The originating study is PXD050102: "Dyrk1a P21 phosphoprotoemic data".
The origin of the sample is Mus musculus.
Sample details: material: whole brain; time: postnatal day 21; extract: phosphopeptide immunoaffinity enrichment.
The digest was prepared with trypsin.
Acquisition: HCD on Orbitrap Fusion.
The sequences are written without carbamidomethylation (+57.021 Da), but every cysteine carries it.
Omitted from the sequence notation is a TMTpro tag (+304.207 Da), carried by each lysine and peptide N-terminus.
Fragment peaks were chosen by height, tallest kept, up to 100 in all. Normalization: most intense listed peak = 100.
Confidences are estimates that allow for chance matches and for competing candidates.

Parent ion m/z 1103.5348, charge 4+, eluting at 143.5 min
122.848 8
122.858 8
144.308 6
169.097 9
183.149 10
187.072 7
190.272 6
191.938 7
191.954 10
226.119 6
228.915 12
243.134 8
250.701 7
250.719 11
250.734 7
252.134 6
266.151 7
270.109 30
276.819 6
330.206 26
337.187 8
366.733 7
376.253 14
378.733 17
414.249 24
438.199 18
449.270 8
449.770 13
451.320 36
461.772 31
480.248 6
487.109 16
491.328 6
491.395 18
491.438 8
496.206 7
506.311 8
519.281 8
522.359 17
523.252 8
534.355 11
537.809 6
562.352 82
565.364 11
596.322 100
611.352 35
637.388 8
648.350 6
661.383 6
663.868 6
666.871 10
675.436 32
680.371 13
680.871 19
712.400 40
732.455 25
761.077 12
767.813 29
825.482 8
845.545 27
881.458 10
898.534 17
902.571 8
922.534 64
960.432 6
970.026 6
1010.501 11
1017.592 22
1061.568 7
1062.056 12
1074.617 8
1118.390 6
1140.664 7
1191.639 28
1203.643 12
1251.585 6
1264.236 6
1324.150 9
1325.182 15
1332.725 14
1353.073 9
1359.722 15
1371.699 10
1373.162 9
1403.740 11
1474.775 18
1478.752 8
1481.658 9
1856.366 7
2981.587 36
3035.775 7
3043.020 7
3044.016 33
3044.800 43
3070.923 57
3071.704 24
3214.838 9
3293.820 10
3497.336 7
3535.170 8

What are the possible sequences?
* ASVLGLGDGEEAAPPLRS[Phospho]DPEGGDS[Phospho]PLPAPGDPLTCK: secure, 99%

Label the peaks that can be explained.
* 169.097 = internal AP
* 187.072 = internal GE
* 226.119 = internal APG
* 266.151 = internal APP
* 270.109 = internal PGD
* 337.187 = internal AAPP
* 376.253 = b1
* 438.199 = internal PAPGD
* 451.320 = y1
* 461.772 = y5 2+
* 480.248 = internal PGDPL
* 519.281 = y6 2+
* 534.355 = a3
* 562.352 = b3
* 596.322 = y8 2+
* 611.352 = y2
* 675.436 = b4
* 680.371 = y10 2+
* 680.871 = y10 2+ isotope
* 712.400 = y3
* 732.455 = b5
* 825.482 = y4
* 845.545 = b6
* 902.571 = b7
* 922.534 = y5
* 1017.592 = b8
* 1061.568 = b19-H3PO4 2+
* 1074.617 = b9
* 1191.639 = y8
* 1203.643 = b10
* 1359.722 = y10
* 1403.740 = b12
* 1474.775 = b13

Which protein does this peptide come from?
Zinc finger protein 687 (Znf687, Q9D2D7), residues 1167 to 1203.

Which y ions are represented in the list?
y1, y2, y3, y4, y5, y6, y8 and y10.

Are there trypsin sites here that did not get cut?
1 left uncut: after R17.

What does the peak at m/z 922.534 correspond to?
The ion at m/z 922.534 is y5, corresponding to the last 5 residues (PLTCK), charge 1+.